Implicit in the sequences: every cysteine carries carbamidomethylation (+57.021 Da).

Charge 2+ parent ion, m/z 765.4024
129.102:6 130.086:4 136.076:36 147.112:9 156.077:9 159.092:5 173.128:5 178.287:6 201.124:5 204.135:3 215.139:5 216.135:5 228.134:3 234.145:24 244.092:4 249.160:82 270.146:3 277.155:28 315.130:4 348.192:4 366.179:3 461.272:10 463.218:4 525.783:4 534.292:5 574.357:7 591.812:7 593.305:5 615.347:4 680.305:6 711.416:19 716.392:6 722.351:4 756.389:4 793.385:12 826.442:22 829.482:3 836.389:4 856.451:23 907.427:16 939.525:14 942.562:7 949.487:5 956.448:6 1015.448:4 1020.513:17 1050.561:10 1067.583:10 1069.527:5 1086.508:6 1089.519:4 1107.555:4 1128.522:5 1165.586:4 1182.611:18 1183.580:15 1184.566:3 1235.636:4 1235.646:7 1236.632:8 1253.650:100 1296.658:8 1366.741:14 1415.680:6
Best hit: YIADQLDHLNISK
Conf.: secure, 99%
Mods: none
Theoretical neutral mass: 1528.7886 Da
Precursor mass error: +1.1 ppm
Intensity explained: 74%
Backbone bonds with an ion: 12 of 12
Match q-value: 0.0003
Source protein: Large ribosomal subunit protein mL63 (Mrpl57, Q9CQF8)
Residues: 87-99
Taxon: Mus musculus
Neutral mass: 1528.790 Da
Fragment ions:
| m/z | ion |
|---|---|
| 129.102 | y(1)-H2O |
| 130.086 | y(1)-NH3 |
| 136.076 | Imm-Y |
| 147.112 | y(1) |
| 173.128 | int. IS-CO |
| 201.124 | int. IS |
| 216.135 | y(2)-H2O |
| 228.134 | int. LN |
| 234.145 | y(2) |
| 244.092 | int. DQ |
| 249.160 | a(2) |
| 277.155 | b(2) |
| 315.130 | int. ADQ |
| 348.192 | b(3) |
| 366.179 | int. LDH |
| 461.272 | y(4) |
| 463.218 | b(4) |
| 525.783 | y(9)-NH3++ |
| 534.292 | y(9)++ |
| 574.357 | y(5) |
| 591.812 | y(10)++ |
| 711.416 | y(6) |
| 756.389 | p-H2O++ |
| 826.442 | y(7) |
| 939.525 | y(8) |
| 956.448 | b(8) |
| 1050.561 | y(9)-NH3 |
| 1067.583 | y(9) |
| 1069.527 | b(9) |
| 1182.611 | y(10) |
| 1183.580 | b(10) |
| 1235.636 | y(11)-H2O |
| 1236.632 | y(11)-NH3 |
| 1253.650 | y(11) |
| 1296.658 | b(11) |
| 1366.741 | y(12) |

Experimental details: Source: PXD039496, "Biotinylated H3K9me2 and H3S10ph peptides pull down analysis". The analysed material came from Mus musculus. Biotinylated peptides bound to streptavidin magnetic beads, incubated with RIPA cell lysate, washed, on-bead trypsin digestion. Experimental condition: strain: EGFP-SSC cell line; material: spermatogonial stem cell lysate; time: 48 h differentiation co-culture; extract: biotin-streptavidin peptide pull-down, on-bead digest. Proteins were digested with trypsin. Spectra were acquired on Orbitrap Fusion Lumos. Fragment peaks have been charge-reduced to 1+ wherever their charge could be determined.